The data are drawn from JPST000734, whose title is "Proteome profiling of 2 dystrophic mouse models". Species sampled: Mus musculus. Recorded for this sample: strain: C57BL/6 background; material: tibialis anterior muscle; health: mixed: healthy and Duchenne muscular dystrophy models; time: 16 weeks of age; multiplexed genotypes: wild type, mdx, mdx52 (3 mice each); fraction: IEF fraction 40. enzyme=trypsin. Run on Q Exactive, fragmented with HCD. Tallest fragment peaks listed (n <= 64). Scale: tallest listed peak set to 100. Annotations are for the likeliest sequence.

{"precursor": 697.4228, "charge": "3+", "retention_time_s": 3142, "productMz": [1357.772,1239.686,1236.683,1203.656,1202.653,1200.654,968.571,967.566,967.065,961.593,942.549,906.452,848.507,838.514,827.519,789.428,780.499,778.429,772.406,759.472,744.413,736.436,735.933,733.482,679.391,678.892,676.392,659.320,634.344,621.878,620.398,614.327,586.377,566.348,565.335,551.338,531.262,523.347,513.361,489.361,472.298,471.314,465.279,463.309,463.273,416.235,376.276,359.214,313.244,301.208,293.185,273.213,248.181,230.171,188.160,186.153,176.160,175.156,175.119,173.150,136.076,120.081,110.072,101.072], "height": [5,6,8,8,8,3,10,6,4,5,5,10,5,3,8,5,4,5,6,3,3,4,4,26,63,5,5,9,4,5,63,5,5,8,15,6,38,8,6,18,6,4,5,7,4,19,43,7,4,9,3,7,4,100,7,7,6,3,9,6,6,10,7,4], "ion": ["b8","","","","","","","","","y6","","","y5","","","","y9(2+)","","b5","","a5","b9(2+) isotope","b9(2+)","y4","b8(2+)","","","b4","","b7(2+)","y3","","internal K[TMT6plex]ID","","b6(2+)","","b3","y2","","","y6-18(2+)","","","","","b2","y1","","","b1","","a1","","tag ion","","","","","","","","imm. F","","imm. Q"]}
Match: [TMT6plex]-AN[Deamidated]DQLK[TMT6plex]IDIPFK[TMT6plex], probability 99%
Chemical formula: C88[13C]12H163N18[15N]3O26; Calculated monoisotopic mass: 2089.2392 Da; Precursor mass error: +3.5 ppm; Explained intensity: 66%; Backbone bonds with an ion: 11 of 11; Residues the ladder does not order: none